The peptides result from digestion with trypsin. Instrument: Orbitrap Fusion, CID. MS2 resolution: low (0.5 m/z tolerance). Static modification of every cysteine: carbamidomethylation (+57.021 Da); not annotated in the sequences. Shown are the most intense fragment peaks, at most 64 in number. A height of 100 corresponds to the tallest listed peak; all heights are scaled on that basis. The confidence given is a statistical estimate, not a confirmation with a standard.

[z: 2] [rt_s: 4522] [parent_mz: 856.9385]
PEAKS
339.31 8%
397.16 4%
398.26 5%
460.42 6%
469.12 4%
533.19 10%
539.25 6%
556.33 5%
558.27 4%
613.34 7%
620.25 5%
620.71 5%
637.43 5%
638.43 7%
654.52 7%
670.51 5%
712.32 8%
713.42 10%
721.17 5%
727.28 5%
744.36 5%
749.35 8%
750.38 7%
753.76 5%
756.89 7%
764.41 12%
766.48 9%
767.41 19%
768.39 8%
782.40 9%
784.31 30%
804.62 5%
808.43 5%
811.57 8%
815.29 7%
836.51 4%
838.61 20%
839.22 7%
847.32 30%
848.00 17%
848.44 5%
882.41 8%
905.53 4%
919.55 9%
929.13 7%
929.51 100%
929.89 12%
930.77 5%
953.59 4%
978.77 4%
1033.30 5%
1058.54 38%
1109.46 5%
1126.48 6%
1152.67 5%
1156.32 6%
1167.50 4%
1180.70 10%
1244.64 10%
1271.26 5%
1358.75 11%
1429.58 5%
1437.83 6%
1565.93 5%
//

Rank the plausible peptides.
LGLANSVEPGLEEQTR 0.99

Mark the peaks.
y8 929.51; y9 1058.54; b8 784.31; b8-NH3 767.41; precursor-H2O++ 848.00; y12 1358.75; y4 533.19; b12 1180.70; y11 1244.64; b8-H2O 766.48; b8-NH3 M+1 768.39; b7-NH3 638.43; b14 1437.83; b6-NH3 539.25; b7-H2O 637.43; b6 556.33; a12 1152.67; y13 1429.58; b5 469.12